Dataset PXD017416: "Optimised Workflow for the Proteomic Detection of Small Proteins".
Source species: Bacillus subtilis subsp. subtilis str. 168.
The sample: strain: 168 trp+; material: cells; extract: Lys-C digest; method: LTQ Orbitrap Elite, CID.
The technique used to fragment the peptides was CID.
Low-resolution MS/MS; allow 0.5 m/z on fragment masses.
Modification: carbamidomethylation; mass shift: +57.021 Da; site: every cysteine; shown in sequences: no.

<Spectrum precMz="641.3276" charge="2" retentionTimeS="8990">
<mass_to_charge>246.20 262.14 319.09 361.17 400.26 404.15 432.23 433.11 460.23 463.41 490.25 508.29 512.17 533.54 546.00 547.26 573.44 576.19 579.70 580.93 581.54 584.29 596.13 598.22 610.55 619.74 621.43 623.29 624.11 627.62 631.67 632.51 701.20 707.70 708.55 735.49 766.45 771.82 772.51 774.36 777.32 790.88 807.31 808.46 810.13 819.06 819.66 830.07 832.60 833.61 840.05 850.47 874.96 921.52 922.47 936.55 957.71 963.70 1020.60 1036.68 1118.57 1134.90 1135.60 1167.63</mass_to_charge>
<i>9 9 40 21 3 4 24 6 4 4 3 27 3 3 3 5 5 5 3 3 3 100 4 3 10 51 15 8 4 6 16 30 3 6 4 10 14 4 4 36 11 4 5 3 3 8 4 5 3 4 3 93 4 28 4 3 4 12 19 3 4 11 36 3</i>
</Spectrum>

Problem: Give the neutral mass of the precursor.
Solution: Applying (m/z − 1.00728) × 2 yields 1280.641 Da.

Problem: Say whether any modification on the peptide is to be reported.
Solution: Yes. To report: carbamylation on the N-terminus.

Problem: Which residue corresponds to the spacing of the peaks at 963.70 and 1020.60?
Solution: The residue matching the gap of 56.90 is glycine (G), residue mass 57.02.

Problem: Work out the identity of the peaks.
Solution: 246.20 [y2 +VK], 361.17 [y3 +D], 508.29 [y4 +F], 621.43 [y5 +L], 735.49 [y6 +N], 850.47 [y7 +D], 963.70 [y8 +I], 1020.60 [y9 +G], 1167.63 [y10 +F], 584.29 [y10++], 262.14 [b2 +(+43.01)-AF], 319.09 [b3 +G], 432.23 [b4 +I], 547.26 [b5 +D], 774.36 [b7 +NL], 921.52 [b8 +F], 1135.60 [b10 +DV], 490.25 [y4-H2O], 1118.57 [b10-NH3], 632.51 [prec-H2O++], 433.11 [b4 13C], 922.47 [b8 13C]

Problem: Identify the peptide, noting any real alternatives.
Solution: (+43.01)-AFGIDNLFDVK
Confidence: 90%

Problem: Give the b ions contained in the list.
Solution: b2, b3, b4, b5, b7, b8 and b10.

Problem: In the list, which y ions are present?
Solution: y2, y3, y4, y5, y6, y7, y8, y9 and y10.

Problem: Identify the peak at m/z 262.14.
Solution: Identity of m/z 262.14: b2 - the first 2 residues (AF), charge 1+.

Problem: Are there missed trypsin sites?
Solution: Missed sites: 0.